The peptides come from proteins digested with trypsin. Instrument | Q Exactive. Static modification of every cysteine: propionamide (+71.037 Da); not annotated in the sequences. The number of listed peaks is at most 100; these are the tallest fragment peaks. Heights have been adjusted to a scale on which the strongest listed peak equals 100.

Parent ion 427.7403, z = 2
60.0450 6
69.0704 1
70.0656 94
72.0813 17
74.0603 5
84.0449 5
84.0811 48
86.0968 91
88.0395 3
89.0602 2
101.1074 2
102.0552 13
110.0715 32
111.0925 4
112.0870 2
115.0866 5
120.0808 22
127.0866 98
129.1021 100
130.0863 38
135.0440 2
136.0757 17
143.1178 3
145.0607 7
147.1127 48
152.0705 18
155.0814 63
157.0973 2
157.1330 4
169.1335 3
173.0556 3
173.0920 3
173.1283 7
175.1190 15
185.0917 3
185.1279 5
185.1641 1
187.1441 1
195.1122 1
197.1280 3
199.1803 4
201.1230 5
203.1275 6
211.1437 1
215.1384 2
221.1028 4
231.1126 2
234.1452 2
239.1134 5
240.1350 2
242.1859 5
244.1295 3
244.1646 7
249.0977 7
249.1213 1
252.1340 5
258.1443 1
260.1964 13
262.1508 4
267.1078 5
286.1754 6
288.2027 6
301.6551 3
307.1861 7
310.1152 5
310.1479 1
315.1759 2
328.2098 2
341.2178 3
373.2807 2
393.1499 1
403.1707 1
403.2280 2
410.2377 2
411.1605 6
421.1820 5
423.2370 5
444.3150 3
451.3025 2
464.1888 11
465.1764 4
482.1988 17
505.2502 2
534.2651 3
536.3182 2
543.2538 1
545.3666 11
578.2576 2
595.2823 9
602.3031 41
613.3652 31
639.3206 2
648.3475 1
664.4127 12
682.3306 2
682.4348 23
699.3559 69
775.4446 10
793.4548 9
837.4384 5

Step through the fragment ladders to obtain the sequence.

Precursor at m/z 427.7403 and 2+, hence neutral mass 853.466 Da.

We read the y series from the C-terminus, starting from water plus a proton (19.018):
y1 147.1127: +128.0949 = K
y2 260.1964: +113.0837 = L/I
y3 373.2807: +113.0843 = L/I
y4 444.3150: +71.0343 = A
y5 545.3666: +101.0516 = T
How far from the last y ion to MH+? 309.11 = an unread stretch

Reading from the N-terminal end, the b series starts at a proton (1.007):
b(n) 173.0556: +172.0483 = a mass that would fit D + G
b(n) 310.1152: +137.0596 = H
b(n) 411.1605: +101.0453 = T
b(n) 482.1988: +71.0383 = A
b(n) 595.2823: +113.0835 = L/I
Remainder from the last b ion to MH+ minus water: 241.18 = a mass that would fit K + L/I

From these steps alone: <172.0483>HTALLK. Any L could be I.

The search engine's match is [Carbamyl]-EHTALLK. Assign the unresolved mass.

The gap of 172.0483 is [Carbamyl]-E, calculated 172.048.
The whole peptide comes to 853.466 Da, against 853.466 measured.

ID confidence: 85%
Matched peaks:
imm. T 74.0603
imm. E-H2O 84.0449
imm. K-NH3 84.0811
imm. L/I 86.0968
imm. K 101.1074
imm. E 102.0552
imm. H 110.0715
y1-H2O 129.1021
y1-NH3 130.0863
a1 145.0607
y1 147.1127
b1 173.0556
y2-H2O 242.1859
y2 260.1964
internal TAL 286.1754
b2 310.1152
internal HTA 310.1479
y3 373.2807
b3-H2O 393.1499
b3 411.1605
internal HTAL 423.2370
y4 444.3150
b4-H2O 464.1888
b4 482.1988
y5 545.3666
b5 595.2823
y6-H2O 664.4127